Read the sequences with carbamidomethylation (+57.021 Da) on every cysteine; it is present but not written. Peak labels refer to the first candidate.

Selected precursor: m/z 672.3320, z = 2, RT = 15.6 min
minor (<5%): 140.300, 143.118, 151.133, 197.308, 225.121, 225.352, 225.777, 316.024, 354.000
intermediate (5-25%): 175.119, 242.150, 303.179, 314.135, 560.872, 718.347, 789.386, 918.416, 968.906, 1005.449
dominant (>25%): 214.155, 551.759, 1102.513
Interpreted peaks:
1102.513  y10
551.759  y10^2
214.155  a2
789.386  y7
718.347  y6
242.150  b2
918.416  y8
1005.449  y9
303.179  y2
175.119  y1
314.135  internal PSE
143.118  a1
225.121  b2-NH3
Best hit: [Acetyl]-KAPSEASAQEQR
Confidence in the match: 0.99
Lower-ranked matches: -
Modified residues: acetylation on the N-terminus; Formula: C54H90N18O22; Theoretical neutral mass: 1342.6477 Da; Precursor error: +1.3 ppm; Cleavages seen: 7 of 11; Organism: Homo sapiens; Observed mass: 1342.649 Da; Residues whose order the peaks leave open: K1-A2, S7-E10

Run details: Origin (species): Homo sapiens. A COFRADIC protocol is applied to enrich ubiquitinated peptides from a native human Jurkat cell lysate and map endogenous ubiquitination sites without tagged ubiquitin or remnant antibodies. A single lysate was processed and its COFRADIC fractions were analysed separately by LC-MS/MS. Protein amino groups acetylated, ubiquitin removed by USP2 catalytic core, freed lysine amines chemically tagged; ubiquitinated peptides isolated by COFRADIC fractionation; LC-MS/MS on Q Exactive. The sample: run type: fraction series; strain: Jurkat; material: cell lysate; extract: ubiquitinated peptides (COFRADIC enrichment); method: Q Exactive. Protein digestion was performed with trypsin. Peptide fragmentation: HCD.